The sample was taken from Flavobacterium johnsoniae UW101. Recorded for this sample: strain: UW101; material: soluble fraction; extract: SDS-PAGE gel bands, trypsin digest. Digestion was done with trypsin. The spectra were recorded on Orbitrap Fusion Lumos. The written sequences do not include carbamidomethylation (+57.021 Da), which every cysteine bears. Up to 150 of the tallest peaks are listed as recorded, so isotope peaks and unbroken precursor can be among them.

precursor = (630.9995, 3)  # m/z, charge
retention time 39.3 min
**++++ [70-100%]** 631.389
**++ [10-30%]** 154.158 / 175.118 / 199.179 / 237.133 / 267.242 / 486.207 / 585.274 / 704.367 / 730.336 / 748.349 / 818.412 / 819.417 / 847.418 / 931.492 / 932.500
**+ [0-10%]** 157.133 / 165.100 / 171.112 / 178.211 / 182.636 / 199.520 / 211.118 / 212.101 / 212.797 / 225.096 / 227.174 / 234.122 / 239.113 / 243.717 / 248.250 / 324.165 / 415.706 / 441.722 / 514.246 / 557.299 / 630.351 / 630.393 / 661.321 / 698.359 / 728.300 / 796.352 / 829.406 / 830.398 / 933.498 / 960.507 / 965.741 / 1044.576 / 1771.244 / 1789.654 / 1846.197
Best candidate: (+42.01)-KVEDFSVLLNFSHVSK 0.90
Molecular formula: C87H135N21O26 | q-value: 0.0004 | Source protein: Phenylalanine--tRNA ligase beta subunit (pheT, A5FFM8) | Residues: 412-427 | Measured neutral mass: 1889.977 Da | Residues the ladder does not order: V2-D4, S12-K16
Interpreted peaks: y5+ = 557.299, y6+ = 704.367, y7+ = 818.412, y8+ = 931.492, y9+ = 1044.576, b1+ = 171.112, b4+ = 514.246, b5+ = 661.321, b6+ = 748.349, b7+ = 847.418, b8+ = 960.507, b6-H2O+ = 730.336, b7-H2O+ = 829.406, b7-NH3+ = 830.398, a7+ = 819.417, a8+ = 932.500, internal-LL-CO = 199.179, internal-SH = 225.096, internal-LL = 227.174, internal-HV = 237.133, internal-SHV = 324.165, internal-NFSH = 486.207, a8+ M+1 = 933.498